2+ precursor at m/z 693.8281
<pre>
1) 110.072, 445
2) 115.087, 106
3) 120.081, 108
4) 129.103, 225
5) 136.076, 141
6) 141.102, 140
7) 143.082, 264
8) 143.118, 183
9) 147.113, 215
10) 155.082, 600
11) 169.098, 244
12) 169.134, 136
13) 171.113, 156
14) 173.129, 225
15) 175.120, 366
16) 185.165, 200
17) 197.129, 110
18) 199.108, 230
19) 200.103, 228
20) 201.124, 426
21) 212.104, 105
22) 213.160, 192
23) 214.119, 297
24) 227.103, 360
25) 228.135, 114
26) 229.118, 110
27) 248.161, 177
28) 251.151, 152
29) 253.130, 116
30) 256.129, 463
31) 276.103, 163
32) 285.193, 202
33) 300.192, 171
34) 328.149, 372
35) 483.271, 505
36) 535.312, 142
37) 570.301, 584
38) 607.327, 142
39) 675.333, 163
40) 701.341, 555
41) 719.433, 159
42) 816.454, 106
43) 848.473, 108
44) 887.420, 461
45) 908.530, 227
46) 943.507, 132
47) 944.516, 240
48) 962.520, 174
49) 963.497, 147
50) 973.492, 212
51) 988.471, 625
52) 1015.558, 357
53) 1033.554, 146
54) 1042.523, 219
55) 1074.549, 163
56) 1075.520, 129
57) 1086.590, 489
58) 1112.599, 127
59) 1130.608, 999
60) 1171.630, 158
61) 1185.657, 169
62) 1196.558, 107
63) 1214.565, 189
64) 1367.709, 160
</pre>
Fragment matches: y1 at 175.120, y5 at 483.271, y6 at 570.301, y7 at 701.341, y8 at 887.420, y9 at 988.471, y11 at 1214.565, y11-H2O at 1196.558, b2-H2O at 155.082, int(PGG) at 212.104, int(TPE) at 328.149
Leading candidate: ATPETWMSPPGGR
Confidence in the match: secure
Elemental formula: C60H91N17O19S
Calculated monoisotopic mass: 1385.6398 Da
Explained intensity: 28%
Bond coverage: 7 of 12

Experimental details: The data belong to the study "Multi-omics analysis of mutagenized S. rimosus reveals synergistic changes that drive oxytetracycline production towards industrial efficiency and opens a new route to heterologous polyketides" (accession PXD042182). Taxon: Streptomyces rimosus subsp. rimosus. enzyme=trypsin. Acquisition instrument: Q Exactive HF. Note that fragments of known charge are reported as if singly charged.